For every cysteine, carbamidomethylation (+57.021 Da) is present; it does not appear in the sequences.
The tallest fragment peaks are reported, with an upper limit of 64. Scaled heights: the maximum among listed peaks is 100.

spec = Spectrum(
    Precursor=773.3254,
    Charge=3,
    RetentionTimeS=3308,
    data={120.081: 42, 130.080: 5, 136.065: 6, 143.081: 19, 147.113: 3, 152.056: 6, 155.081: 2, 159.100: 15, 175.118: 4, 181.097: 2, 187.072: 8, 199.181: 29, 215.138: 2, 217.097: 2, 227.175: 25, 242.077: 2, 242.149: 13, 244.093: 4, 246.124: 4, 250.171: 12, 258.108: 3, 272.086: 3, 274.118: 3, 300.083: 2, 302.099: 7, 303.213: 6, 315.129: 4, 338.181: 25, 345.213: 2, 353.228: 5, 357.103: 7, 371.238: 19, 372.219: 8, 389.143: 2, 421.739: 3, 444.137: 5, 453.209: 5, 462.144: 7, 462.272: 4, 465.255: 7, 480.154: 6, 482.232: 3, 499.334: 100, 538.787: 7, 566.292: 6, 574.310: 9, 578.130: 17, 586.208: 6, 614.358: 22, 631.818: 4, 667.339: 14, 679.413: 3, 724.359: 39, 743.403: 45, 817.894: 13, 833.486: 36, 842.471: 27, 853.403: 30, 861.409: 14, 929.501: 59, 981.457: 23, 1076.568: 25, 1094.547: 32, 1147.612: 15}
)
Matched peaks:
mz,ion
147.11,y1+ +K
303.21,y2+ +R
499.33,y4+ +PV
250.17,y4++
614.36,y5+ +D
743.40,y6+ +E
842.47,y7+ +V
421.74,y7++
929.50,y8+ +S
465.26,y8++
1076.57,y9+ +F
538.79,y9++
1147.61,y10+ +A
574.31,y10++
631.82,y11++ +D
667.34,y12++ +A
817.89,y14++ +WD
861.41,y15++ +S
143.08,b2+ +AA
315.13,b4+ +GD
586.21,b7-H3PO4+
187.07,DA internal
244.09,AGD internal
246.12,SW-CO internal
258.11,ADA internal
274.12,SW internal
302.10,DAD internal
353.23,PVR internal
389.14,DSW internal
120.08,imm(F)
Top hit: AAGDS(ph)DSWDADAFSVEDPVRK
Chance of being right: 95%
Lower-ranked matches: none
Matched intensity: 55%
Backbone bonds with an ion: 15 of 20
Protein match: Eukaryotic translation initiation factor 3 subunit J (EIF3J, O75822)
Residues: 7-27
Measured neutral mass: 2316.954 Da
Peptide ends: one end was not made by the enzyme
Order taken from the database: G3-D4, S5-D6, W8-D9, P18-V19

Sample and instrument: The sample comes from Homo sapiens. Sample details: material: cancer cell line. Protease: trypsin. The measurements were made on Q Exactive Plus.